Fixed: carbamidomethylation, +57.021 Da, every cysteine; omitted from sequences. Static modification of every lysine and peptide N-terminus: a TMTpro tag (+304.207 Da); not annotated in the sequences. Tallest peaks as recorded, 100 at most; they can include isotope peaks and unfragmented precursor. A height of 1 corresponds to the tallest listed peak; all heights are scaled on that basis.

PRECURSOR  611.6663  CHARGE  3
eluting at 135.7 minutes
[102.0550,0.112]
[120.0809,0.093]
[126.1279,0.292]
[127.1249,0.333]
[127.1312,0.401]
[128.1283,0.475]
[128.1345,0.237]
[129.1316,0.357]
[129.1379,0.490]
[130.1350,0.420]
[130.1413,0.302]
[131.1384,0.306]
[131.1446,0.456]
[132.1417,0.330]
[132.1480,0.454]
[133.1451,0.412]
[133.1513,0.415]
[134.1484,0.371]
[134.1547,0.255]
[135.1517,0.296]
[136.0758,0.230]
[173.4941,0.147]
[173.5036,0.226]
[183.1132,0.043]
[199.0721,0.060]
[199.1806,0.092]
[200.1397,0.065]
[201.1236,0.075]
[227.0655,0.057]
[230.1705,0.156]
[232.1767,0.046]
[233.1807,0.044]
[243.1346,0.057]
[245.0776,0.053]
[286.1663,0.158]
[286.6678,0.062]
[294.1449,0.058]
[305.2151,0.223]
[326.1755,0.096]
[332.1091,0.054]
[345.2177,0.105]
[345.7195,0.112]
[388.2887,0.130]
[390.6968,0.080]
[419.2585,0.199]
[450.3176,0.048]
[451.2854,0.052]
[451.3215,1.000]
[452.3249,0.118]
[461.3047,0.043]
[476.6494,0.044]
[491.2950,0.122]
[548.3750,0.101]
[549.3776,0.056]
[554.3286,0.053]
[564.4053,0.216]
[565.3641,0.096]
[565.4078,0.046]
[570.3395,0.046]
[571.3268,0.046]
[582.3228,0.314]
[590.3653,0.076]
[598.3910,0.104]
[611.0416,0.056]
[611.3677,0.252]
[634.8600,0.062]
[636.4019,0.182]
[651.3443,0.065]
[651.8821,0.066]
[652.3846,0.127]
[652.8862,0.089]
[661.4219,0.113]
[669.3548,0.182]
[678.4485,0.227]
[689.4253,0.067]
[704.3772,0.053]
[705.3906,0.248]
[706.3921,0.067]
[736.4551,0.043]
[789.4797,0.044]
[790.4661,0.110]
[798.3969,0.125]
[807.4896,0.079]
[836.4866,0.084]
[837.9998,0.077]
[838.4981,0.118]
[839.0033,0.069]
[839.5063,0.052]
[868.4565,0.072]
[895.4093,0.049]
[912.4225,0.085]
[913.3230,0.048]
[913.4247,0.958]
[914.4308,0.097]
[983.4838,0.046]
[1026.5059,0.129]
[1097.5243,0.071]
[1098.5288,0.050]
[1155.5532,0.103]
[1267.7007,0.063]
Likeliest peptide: NYSEDLENLK, probability 99%
PTMs: only the fixed ones | Elemental formula: C68[13C]14H131N15[15N]4O27 | Calculated mass: 1831.9813 Da | Mass error: -2.3 ppm | Matched intensity: 71% | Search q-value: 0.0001 | Source protein: Protein zwilch homolog (Zwilch, Q8R060) | Residues: 177-186 | Protein's organism: Mus musculus | Precursor neutral mass: 1831.977 Da | Order taken from the database: none
Peak assignments:
- Imm-E, 102.06
- tag reporter, 126.13
- tag reporter, 127.12
- tag reporter, 127.13
- tag reporter, 128.13
- tag reporter, 128.13
- tag reporter, 129.13
- tag reporter, 129.14
- tag reporter, 130.14
- tag reporter, 130.14
- tag reporter, 131.14
- tag reporter, 131.14
- tag reporter, 132.14
- tag reporter, 132.15
- tag reporter, 133.15
- tag reporter, 133.15
- tag reporter, 134.15
- tag reporter, 134.15
- tag reporter, 135.15
- Imm-Y, 136.08
- int. ED-H2O, 227.07
- int. LE, 243.13
- int. ED, 245.08
- whole tag, 305.22
- int. SED, 332.11
- b1, 419.26
- y1, 451.32
- y1 13C, 452.32
- a2, 554.33
- y2, 564.41
- y2 13C, 565.41
- b2, 582.32
- b3-H2O, 651.34
- y3-NH3, 661.42
- b3, 669.35
- y3, 678.45
- y4-H2O, 789.48
- y4-NH3, 790.47
- b4, 798.40
- y4, 807.49
- b5-H2O, 895.41
- b5, 913.42
- b5 13C, 914.43
- b6, 1026.51
- b7, 1155.55

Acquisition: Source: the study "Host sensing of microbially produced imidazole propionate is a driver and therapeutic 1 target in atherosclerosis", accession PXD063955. The sample analysed here came from Mus musculus. The proteins had been digested by trypsin. Note that the data were acquired on Orbitrap Fusion with HCD fragmentation.